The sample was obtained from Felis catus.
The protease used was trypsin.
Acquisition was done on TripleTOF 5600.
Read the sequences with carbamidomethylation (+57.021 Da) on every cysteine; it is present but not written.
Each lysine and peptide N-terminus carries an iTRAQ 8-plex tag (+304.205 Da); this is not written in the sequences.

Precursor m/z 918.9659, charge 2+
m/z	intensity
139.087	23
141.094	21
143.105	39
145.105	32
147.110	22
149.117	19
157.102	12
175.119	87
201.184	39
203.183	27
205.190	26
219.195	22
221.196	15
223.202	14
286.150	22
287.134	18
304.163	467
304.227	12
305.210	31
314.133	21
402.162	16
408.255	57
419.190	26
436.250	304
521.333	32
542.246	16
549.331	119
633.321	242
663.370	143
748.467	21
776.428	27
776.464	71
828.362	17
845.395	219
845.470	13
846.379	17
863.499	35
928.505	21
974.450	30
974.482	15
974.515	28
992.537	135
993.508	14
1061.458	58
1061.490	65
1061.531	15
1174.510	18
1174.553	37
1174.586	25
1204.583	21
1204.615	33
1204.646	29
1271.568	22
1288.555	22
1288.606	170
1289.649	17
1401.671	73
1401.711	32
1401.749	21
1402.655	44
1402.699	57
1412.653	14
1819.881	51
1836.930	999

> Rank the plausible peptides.
MINLSEPDTIDER
Estimated confidence: 0.99
Runners-up: nothing close

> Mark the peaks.
175.119 (y(1)); 304.163 (y(2)); 419.190 (y(3)); 633.321 (y(5)); 845.395 (y(7)); 974.450 (y(8)); 1061.490 (y(9)); 1174.553 (y(10)); 1288.606 (y(11)); 1401.671 (y(12)); 436.250 (b(1)); 549.331 (b(2)); 663.370 (b(3)); 776.464 (b(4)); 863.499 (b(5)); 992.537 (b(6)); 1204.615 (b(8)); 286.150 (y(2)-H2O); 287.134 (y(2)-NH3); 402.162 (y(3)-NH3); 828.362 (y(7)-NH3); 1271.568 (y(11)-NH3); 845.470 (b(5)-H2O); 974.515 (b(6)-H2O); 1401.711 (b(10)-NH3); 408.255 (a(1)); 521.333 (a(2)); 748.467 (a(4)); 1836.930 (p); 314.133 (int(SEP)); 542.246 (int(PDTID)); 305.210 (whole tag)

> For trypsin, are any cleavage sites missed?
No, none.

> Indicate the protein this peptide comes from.
Plastin 1 (PLS1, A0ABI7YV17), residues 261 to 273.

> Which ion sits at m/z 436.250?
That peak, m/z 436.250, is b(1): the first residue (M), charge 1+.